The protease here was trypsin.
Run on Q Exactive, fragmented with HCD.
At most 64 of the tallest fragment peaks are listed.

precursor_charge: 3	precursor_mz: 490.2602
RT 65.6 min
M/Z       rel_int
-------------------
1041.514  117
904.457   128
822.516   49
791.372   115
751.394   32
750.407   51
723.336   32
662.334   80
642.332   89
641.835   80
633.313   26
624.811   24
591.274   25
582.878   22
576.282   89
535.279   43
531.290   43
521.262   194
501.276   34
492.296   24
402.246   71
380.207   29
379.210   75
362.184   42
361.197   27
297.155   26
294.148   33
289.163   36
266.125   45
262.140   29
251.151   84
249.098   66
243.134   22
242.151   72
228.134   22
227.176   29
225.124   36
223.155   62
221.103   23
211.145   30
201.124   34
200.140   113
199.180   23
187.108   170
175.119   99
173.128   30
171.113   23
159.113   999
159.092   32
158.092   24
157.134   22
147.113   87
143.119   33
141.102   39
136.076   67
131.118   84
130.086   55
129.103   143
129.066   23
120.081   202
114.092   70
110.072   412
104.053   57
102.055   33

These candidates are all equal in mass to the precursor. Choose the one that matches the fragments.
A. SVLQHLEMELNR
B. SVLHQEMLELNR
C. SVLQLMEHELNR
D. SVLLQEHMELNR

A (SVLQHLEMELNR).

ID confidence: 99%
Labelled peaks:
  102.055 imm. E
  104.053 imm. M
  110.072 imm. H
  158.092 y1-NH3
  159.113 a2
  175.119 y1
  187.108 b2
  200.140 internal LN-CO
  223.155 internal HL-CO
  225.124 internal LE-H2O
  228.134 internal LN
  242.151 internal LQ
  243.134 internal LE
  251.151 internal HL
  266.125 internal QH
  289.163 y2
  379.210 internal LQH
  402.246 y3
  492.296 internal LQHL
  521.262 y8 2+
  531.290 y4
  576.282 y9-H2O 2+
  641.835 y10 2+
  642.332 y10 2+ iso1
  662.334 y5
  791.372 y6
  904.457 y7
  1041.514 y8